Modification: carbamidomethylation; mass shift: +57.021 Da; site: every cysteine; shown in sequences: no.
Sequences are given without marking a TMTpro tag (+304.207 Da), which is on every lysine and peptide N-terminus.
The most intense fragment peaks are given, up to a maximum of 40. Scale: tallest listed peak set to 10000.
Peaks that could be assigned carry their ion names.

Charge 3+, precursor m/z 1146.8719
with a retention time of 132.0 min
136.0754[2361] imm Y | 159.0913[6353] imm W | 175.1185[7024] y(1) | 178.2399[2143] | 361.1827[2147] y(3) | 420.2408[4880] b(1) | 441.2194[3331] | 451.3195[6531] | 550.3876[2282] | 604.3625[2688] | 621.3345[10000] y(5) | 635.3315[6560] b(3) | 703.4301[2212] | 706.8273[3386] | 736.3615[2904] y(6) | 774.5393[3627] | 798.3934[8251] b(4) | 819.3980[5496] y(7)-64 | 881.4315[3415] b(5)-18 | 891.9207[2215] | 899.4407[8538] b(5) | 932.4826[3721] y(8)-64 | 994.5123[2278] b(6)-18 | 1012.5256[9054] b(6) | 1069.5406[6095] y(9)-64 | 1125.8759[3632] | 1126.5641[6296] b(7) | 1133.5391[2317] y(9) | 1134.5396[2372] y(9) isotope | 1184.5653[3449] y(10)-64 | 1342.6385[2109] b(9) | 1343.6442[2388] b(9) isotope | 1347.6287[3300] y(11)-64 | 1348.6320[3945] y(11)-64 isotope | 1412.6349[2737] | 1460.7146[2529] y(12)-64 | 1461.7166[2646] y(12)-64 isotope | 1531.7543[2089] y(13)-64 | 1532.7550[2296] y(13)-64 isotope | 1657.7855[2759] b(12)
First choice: DTNYTLNTDSLDWALYDHLM[Oxidation]DFLADR - 0.99
Formula: C146[13C]7H225N35[15N]2O51S; Precursor error: -3.1 ppm; Explained intensity: 79%; Backbone bonds with an ion: 13 of 25; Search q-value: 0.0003; Source protein: Complement component 1 Q subcomponent-binding protein, mitochondrial (C1QBP, Q07021); Location: 221-246; Precursor neutral mass: 3437.594 Da

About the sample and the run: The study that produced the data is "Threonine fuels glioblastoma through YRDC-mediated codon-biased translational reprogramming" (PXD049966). The sample analysed here came from Homo sapiens. Recorded for this sample: strain: GSC456; material: glioblastoma stem cells; health: glioblastoma; fraction: 04. Digestion enzyme: trypsin. Fragmentation by HCD; spectra measured on Orbitrap Fusion Lumos.